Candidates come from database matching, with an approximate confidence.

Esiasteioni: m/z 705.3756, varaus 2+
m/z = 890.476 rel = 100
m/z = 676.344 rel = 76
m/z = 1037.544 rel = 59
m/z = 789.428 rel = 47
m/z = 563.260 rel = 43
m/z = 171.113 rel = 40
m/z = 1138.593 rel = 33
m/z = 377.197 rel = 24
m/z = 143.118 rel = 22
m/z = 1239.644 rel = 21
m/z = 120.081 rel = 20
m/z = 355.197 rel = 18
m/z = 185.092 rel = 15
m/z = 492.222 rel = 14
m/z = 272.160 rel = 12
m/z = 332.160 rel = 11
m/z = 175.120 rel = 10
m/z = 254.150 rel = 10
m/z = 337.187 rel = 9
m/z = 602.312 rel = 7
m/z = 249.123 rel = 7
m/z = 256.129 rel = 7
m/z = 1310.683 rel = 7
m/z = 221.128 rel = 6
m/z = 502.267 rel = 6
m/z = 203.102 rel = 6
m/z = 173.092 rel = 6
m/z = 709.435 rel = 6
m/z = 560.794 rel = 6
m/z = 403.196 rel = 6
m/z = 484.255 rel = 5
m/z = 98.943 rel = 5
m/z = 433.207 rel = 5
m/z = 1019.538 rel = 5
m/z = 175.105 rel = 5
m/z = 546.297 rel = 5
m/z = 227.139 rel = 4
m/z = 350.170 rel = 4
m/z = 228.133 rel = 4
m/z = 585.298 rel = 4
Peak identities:
- 175.120: y1 +R
- 377.197: y3 +MA
- 492.222: y4 +D
- 563.260: y5 +A
- 676.344: y6 +I
- 789.428: y7 +I
- 890.476: y8 +T
- 1037.544: y9 +F
- 1138.593: y10 +T
- 1239.644: y11 +T
- 1310.683: y12 +A
- 171.113: b2 +VA
- 272.160: b3 +T
- 1019.538: y9-H2O
- 560.794: y10-H2O(2+)
- 254.150: b3-H2O
- 355.197: b4-H2O
- 502.267: b5-H2O
- 143.118: a2
- 173.092: int. AT
- 185.092: int. TT-H2O
- 203.102: int. TT
- 221.128: int. TF-CO
- 249.123: int. TF
- 332.160: int. TTF-H2O
- 350.170: int. TTF
- 120.081: immonium F
Assignment: VATTFTIIADMAR (prob. 0.99)
Molecular formula: C62H104N16O19S | Theoretical neutral mass: 1408.7384 Da | Intensity explained: 90% | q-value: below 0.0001 | Residues whose order the peaks leave open: M11-A12

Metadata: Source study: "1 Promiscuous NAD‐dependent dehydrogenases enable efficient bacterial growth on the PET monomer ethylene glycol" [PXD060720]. The sample under study is from Paracoccus denitrificans SD1. The proteins had been digested by trypsin. Fragmentation was carried out by HCD, with Orbitrap Exploris 480 as the instrument.